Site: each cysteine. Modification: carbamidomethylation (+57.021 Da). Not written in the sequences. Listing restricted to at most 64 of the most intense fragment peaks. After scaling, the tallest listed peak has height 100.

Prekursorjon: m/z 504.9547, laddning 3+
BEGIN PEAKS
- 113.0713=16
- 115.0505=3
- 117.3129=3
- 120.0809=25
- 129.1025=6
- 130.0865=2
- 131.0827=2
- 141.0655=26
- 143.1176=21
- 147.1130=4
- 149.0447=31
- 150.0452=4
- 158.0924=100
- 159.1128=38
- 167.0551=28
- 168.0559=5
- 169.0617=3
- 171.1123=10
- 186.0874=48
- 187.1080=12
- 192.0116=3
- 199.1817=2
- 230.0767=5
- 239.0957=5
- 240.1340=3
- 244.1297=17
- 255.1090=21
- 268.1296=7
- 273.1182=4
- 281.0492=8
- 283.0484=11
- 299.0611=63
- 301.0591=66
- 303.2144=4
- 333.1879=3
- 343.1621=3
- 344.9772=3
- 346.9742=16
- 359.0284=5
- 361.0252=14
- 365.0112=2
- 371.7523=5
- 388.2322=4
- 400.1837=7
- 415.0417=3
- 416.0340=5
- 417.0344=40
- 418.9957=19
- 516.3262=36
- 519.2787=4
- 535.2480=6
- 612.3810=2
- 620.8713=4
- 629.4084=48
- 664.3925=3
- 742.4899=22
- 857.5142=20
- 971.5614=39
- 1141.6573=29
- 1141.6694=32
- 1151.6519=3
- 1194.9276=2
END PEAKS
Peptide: NASVGLNDLLNVRK
Conf.: 0.99
Molecular formula: C64H113N21O21
Precursor error: +0.2 ppm
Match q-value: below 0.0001
Source protein: AAA family ATPase, CDC48 subfamily (cdc48-1, A0A060HGR4)
Protein positions: 83-96
Protein's organism: Nitrososphaera viennensis
Neutral mass: 1511.842 Da
Residues the ladder does not order: N1-A2, G5-L6, N11-V12
Peaks accounted for:
| m/z | ion |
|---|---|
| 147.11 | y1 |
| 303.21 | y2 |
| 516.33 | y4 |
| 629.41 | y5 |
| 742.49 | y6 |
| 371.75 | y6++ |
| 857.51 | y7 |
| 971.56 | y8 |
| 1141.67 | y10 |
| 620.87 | y11++ |
| 664.39 | y12++ |
| 186.09 | b2 |
| 273.12 | b3 |
| 129.10 | y1-H2O |
| 130.09 | y1-NH3 |
| 612.38 | y5-NH3 |
| 169.06 | b2-NH3 |
| 255.11 | b3-H2O |
| 158.09 | a2 |
| 143.12 | int. GL-CO |
| 159.11 | int. SV-CO |
| 171.11 | int. GL |
| 187.11 | int. SV |
| 230.08 | int. ND |
| 244.13 | int. SVG |
| 343.16 | int. LND |
| 400.18 | int. GLND |

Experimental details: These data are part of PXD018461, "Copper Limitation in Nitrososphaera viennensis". The sample under study is from Nitrososphaera viennensis EN76. The study examines how the soil ammonia-oxidizing archaeon Nitrososphaera viennensis responds to copper limitation induced by the chelator TETA. Transcriptomics compared copper-limited and copper-replete cultures. Proteomics covered only two copper-limited cultures harvested on day 13, with no control proteomes. Enzyme: trypsin. The instrument in this experiment was Q Exactive Plus. Fragment m/z values are singly charged equivalents where a charge could be assigned, and as recorded otherwise.